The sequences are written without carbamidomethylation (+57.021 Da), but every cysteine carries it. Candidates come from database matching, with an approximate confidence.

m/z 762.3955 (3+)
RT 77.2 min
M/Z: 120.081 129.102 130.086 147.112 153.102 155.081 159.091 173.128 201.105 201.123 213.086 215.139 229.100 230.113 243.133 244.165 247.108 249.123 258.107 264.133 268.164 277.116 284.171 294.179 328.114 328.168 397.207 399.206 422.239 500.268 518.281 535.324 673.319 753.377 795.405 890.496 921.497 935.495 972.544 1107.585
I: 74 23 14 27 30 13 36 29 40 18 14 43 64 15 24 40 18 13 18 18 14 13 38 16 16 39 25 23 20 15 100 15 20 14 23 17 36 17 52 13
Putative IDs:
  IEPMVAPGIEFEPMLIPHHK: very likely, 90%
PTMs: none
Calculated mass: 2284.1748 Da
Precursor error: -4.4 ppm
Backbone bonds with an ion: 6 of 19
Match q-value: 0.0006
Protein match: Triacylglycerol hydrolase DDHD2 (Ddhd2, Q80Y98)
Residues: 536-555
Protein's organism: Mus musculus
Measured neutral mass: 2284.165 Da
Order not fixed by the main ion series: I1-E2, P3-G8, I9-E12, P13-I16, P17-H18
Ions assigned: Imm-F 120.081 | y1-H2O 129.102 | y1-NH3 130.086 | y1 147.112 | a2 215.139 | b2 243.133 | int VAP 268.164 | y2 284.171 | int PMV 328.168 | int PGIE 397.207 | int PMVA 399.206 | y4-H2O 500.268 | y4 518.281 | int PGIEFE 673.319 | b8 795.405 | y8 972.544

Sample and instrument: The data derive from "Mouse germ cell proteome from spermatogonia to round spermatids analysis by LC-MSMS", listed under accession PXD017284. Species sampled: Mus musculus. Sample details: material: male germ cells; fraction: fraction 3. The digesting enzyme was trypsin. Instrument: Q Exactive HF, HCD.